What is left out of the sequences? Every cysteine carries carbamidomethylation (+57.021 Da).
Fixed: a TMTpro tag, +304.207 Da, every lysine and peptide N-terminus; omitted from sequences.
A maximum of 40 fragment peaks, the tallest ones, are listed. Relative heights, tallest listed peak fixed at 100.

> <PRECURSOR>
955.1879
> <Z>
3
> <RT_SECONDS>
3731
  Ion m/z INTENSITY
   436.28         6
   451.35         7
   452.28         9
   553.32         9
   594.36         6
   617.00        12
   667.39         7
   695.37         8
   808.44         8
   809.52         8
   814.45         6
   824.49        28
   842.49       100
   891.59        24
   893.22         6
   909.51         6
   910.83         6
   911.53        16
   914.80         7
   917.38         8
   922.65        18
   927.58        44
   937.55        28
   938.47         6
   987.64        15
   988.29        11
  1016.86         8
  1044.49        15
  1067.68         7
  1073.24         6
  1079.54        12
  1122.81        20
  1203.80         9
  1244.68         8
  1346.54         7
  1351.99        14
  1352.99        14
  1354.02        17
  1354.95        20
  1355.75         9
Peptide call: TVTSFYNQSAIDAAAEKPSVR (prob. 0.60); else something else (prob. 0.40)
Precursor neutral mass: 2862.542 Da
Annotated peaks:
y9^2	617.00
b16^2	987.64
b17^2	1203.80

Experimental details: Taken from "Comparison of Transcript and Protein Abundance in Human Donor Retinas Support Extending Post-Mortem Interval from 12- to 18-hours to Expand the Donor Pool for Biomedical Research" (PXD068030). In terms of species, the sample is from Homo sapiens. Protease: trypsin. Mass spectrometer: Orbitrap Eclipse. Fragmentation method: CID. The fragment scans are low resolution (about ±0.5 m/z).